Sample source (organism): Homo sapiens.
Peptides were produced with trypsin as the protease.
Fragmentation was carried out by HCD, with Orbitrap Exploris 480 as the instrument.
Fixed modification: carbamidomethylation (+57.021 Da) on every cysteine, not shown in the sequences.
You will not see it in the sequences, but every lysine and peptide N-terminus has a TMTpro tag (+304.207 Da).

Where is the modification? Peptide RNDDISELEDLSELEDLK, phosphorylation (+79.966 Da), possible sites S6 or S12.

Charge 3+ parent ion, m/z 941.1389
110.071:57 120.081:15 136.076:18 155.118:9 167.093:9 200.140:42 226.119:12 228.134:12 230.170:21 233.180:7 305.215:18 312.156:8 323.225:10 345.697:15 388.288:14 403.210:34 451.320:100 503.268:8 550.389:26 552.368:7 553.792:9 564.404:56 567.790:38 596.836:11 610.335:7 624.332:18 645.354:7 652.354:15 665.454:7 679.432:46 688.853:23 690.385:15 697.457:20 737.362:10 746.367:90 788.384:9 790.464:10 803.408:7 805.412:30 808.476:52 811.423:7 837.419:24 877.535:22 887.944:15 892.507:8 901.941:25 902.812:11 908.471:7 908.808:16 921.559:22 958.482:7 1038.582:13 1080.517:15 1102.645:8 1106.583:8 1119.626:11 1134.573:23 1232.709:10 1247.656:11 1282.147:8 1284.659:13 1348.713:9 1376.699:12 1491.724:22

The site is S12: RNDDISELEDLS[+79.9663]ELEDLK. It is S12, and not S6, that fits b7++ at 567.790, b9++ at 688.853 and b10++ at 746.367.

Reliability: 0.99
Annotation:
- whole tag, 305.215
- b3++, 345.697
- b4++, 403.210
- y1, 451.320
- b6++, 503.268
- y2, 564.404
- b7++, 567.790
- b8++, 624.332
- y3, 679.432
- b9++, 688.853
- b3, 690.385
- b10-H2O++, 737.362
- b10++, 746.367
- b4-NH3, 788.384
- y4-H2O, 790.464
- b4, 805.412
- y4, 808.476
- b12-H3PO4++, 837.419
- b13-H3PO4++, 901.941
- y5, 921.559
- b14-H3PO4++, 958.482
- b16-H3PO4++, 1080.517
- a7, 1106.583
- y7-H3PO4, 1119.626
- b7, 1134.573
- y8-H3PO4, 1232.709
- b8, 1247.656
- a9, 1348.713
- b9, 1376.699
- b10, 1491.724